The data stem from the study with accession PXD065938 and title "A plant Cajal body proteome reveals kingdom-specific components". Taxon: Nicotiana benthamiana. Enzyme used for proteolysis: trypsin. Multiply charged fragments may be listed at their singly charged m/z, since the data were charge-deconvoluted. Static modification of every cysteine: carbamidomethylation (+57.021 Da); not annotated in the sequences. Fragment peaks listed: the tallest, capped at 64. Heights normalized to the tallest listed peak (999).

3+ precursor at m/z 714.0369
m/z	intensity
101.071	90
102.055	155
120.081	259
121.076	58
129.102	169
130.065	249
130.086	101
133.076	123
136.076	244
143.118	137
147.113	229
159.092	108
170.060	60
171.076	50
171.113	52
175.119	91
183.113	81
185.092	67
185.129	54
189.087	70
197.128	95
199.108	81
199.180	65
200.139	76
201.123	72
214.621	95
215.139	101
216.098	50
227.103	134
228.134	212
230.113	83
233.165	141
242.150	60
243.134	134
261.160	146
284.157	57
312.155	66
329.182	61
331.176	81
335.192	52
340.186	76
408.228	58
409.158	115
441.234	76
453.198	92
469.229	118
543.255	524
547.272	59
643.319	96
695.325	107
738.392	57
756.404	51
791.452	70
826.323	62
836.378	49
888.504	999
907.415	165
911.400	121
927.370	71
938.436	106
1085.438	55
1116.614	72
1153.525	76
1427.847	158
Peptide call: ESIEPEPELEVPTELITSK
Probability: 90%
Matched intensity: 34%; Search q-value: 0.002; From protein: Stromal processing peptidase, chloroplastic (LOC107818630, A0A1S4CGA9); Location: 703-721; Observed mass: 2139.089 Da
Assigned peaks: {"102.055": "a1", "129.102": "y1-H2O", "130.086": "y1-NH3", "147.113": "y1", "189.087": "a2", "312.155": "b3-H2O", "335.192": "y3", "340.186": "int(IEP)", "441.234": "int(PTEL)", "453.198": "int(EPEP)", "469.229": "int(IEPE)", "695.325": "int(PEPELE)", "791.452": "y7", "888.504": "y8", "911.400": "b8", "1116.614": "y10", "1153.525": "b10"}